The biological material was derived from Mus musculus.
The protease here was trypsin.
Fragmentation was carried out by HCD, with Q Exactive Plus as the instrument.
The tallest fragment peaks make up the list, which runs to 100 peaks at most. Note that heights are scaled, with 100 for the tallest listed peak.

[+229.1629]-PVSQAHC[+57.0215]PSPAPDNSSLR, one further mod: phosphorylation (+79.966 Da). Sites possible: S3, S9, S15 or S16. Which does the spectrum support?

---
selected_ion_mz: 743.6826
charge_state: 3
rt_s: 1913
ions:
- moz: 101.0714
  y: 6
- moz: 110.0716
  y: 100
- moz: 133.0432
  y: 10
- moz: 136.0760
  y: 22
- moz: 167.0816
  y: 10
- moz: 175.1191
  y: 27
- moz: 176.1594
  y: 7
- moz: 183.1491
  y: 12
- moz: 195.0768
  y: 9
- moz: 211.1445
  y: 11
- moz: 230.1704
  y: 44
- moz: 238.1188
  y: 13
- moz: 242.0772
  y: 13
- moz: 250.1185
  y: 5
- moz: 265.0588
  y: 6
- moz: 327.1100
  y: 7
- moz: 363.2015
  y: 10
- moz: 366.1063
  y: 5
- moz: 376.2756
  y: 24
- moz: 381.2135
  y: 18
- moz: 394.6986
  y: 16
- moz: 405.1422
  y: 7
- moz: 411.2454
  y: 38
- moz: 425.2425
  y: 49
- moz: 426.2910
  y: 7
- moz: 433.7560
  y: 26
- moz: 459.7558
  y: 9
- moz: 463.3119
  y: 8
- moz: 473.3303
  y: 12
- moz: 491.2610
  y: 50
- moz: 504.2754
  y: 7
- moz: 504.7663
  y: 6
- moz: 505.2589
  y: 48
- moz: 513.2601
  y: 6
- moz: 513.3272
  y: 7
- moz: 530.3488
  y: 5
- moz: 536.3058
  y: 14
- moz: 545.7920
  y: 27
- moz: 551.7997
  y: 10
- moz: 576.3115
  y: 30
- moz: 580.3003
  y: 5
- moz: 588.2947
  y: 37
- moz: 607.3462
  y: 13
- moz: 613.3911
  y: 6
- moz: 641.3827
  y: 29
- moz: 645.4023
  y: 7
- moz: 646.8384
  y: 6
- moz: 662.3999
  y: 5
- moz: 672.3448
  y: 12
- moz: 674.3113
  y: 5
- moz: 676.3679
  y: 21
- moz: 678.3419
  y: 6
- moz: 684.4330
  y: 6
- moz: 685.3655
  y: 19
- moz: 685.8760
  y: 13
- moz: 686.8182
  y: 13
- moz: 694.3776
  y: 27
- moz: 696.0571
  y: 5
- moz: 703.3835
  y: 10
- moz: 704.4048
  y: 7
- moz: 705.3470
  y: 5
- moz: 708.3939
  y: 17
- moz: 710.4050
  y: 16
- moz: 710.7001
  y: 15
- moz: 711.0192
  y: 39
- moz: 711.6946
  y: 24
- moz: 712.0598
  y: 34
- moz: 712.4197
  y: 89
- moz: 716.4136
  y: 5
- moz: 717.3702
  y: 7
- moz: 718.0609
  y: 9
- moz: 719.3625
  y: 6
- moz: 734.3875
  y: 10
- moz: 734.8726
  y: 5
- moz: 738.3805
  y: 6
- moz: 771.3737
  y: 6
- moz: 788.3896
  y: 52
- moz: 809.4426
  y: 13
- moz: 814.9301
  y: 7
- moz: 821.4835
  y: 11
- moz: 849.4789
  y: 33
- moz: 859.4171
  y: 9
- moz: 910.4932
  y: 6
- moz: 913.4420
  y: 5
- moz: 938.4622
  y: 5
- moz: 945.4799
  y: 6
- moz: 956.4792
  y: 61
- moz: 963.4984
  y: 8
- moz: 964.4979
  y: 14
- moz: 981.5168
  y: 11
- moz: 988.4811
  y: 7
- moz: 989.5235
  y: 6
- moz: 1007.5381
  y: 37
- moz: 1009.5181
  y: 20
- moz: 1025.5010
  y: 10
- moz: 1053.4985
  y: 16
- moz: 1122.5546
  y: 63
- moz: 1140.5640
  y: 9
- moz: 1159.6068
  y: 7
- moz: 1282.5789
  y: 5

Looking at b6 2+ at 425.2425, b7 2+ at 505.2589 and b5 at 712.4197, the match is with S9, not with S3. Evidence: y5 at 576.3115, y7 at 788.3896 and y9 at 956.4792. Fits S9. Does not fit S15. Evidence: y5 at 576.3115, y7 at 788.3896 and y9 at 956.4792. Fits S9. Does not fit S16. S9 bears the modification, and the peptide is [+229.1629]-PVSQAHC[+57.0215]PS[+79.9663]PAPDNSSLR.

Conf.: 0.99
Ions assigned:
m/z 101.0714: immonium Q
m/z 110.0716: immonium H
m/z 133.0432: immonium C(cam)
m/z 175.1191: y1
m/z 230.1704: intact tag
m/z 265.0588: internal PS[+79.9663]
m/z 394.6986: y7 2+
m/z 425.2425: b6 2+
m/z 426.2910: b2
m/z 505.2589: b7 2+
m/z 513.2601: y10-H3PO4 2+
m/z 513.3272: b3
m/z 576.3115: y5
m/z 588.2947: b9-H3PO4 2+
m/z 613.3911: a4
m/z 641.3827: b4
m/z 672.3448: b11-H3PO4 2+
m/z 674.3113: y6-NH3
m/z 711.0192: prec-H3PO4 3+
m/z 712.4197: b5
m/z 788.3896: y7
m/z 821.4835: a6
m/z 849.4789: b6
m/z 938.4622: y9-H2O
m/z 956.4792: y9
m/z 981.5168: a7
m/z 1009.5181: b7
m/z 1025.5010: y10-H3PO4
m/z 1122.5546: y11-H3PO4
m/z 1282.5789: y12-H3PO4